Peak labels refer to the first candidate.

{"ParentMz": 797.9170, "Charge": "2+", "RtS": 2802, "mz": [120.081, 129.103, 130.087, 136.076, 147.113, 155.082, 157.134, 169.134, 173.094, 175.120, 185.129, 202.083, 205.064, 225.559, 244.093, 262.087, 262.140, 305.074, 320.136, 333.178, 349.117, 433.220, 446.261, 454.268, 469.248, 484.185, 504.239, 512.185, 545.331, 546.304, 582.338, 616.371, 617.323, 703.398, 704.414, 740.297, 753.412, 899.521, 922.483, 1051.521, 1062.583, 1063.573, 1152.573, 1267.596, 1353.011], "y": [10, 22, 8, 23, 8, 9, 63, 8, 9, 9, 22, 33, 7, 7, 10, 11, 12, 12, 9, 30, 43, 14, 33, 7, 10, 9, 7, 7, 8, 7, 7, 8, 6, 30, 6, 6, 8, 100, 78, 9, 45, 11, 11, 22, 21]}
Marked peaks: 147.113 = y1 +K | 262.140 = y2 +D | 333.178 = y3 +A | 446.261 = y4 +L | 545.331 = y5 +V | 616.371 = y6 +A | 703.398 = y7 +S | 899.521 = y9 +PV | 1062.583 = y10 +Y | 185.129 = b2 +AI | 129.103 = y1-H2O | 130.087 = y1-NH3 | 157.134 = a2 | 202.083 = int. SGG | 205.064 = int. GM(+15.99) | 262.087 = int. GGM(+15.99) | 349.117 = int. SGGM(+15.99) | 454.268 = int. PVSAV | 136.076 = imm(Y)
Suggested sequence: AISGGM(+15.99)YPVSAVLADK - near certain, 99%
Modifications: oxidation on M6
Calculated mass: 1593.8072 Da
Precursor error: +7.6 ppm
Intensity explained: 62%
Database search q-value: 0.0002
From protein: Ornithine aminotransferase (SMACR_02234, A0A8S8ZBE3)
Taxon: Sordaria macrospora
Order taken from the database: A1-I2, S3-M6, P8-V9
Likely interfering peptide: AEQDTEPNELFFR (2+, m/z 798.36): 175.120 = y1 | 582.338 = y4 | 922.483 = y7 | 1051.521 = y8 | 1152.573 = y9 | 1267.596 = y10

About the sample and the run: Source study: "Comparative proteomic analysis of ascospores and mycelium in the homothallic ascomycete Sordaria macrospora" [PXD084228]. The sample was taken from Sordaria macrospora. Experimental condition: genotype: wild type; medium: SWG medium. Protease: trypsin. Recorded with HCD fragmentation (instrument: Q Exactive HF).